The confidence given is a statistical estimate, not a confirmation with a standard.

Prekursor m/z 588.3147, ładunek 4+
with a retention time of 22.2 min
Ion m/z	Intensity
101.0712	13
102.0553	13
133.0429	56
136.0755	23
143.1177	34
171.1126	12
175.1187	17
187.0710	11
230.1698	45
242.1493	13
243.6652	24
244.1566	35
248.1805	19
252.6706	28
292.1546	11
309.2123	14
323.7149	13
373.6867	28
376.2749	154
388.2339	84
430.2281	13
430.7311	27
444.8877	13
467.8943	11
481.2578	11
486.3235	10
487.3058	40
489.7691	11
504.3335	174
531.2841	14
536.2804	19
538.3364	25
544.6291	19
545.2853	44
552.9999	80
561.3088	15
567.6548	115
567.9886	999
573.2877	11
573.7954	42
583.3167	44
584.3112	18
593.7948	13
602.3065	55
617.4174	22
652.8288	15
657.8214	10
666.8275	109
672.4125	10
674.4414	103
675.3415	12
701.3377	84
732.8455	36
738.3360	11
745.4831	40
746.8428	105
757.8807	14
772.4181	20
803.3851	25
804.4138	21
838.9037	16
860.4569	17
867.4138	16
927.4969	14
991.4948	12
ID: [TMT6plex]-HGHIADTQGGEC[Carbamidomethyl]LAGLQK[TMT6plex]
Chance of being right: 99%
Modifications: a TMT 6/10/11-plex tag on the N-terminus, carbamidomethylation on C12 and a TMT 6/10/11-plex tag on K18 | Theoretical neutral mass: 2349.2265 Da | Precursor error: +1.4 ppm | Source protein: Threonine synthase (thrC, A0A6P1ZHD2) | Neutral mass: 2349.230 Da | Order not fixed by the main ion series: H1-H3, I4-D6
Marked peaks:
mz,ion
101.07,imm Q
102.06,imm E
133.04,imm C(cam)
230.17,tag ion
242.15,int. LAG
244.16,y2-NH3^2
252.67,y2^2
309.21,y3^2
376.27,y1
430.73,b6^2
444.89,b11^3
481.26,b7^2
486.32,y2-H2O
487.31,y2-NH3
504.33,y2
536.28,b8-H2O^2
545.29,b8^2
561.31,b3
573.80,b9^2
593.79,b10-NH3^2
602.31,b10^2
617.42,y3
657.82,b11-H2O^2
666.83,b11^2
674.44,y4
738.34,b12-NH3^2
745.48,y5
746.84,b12^2
803.39,b13^2
838.90,b14^2
860.46,b6
867.41,b15^2

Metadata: The sample was sourced from Oceanidesulfovibrio marinus. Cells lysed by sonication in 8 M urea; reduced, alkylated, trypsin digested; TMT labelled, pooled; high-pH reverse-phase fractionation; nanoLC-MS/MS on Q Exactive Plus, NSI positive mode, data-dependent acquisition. Conditions of this sample: run type: fraction series; strain: CS1; material: cells. Proteolytic enzyme: trypsin. Instrument used: Q Exactive Plus. Fragmentation used: HCD.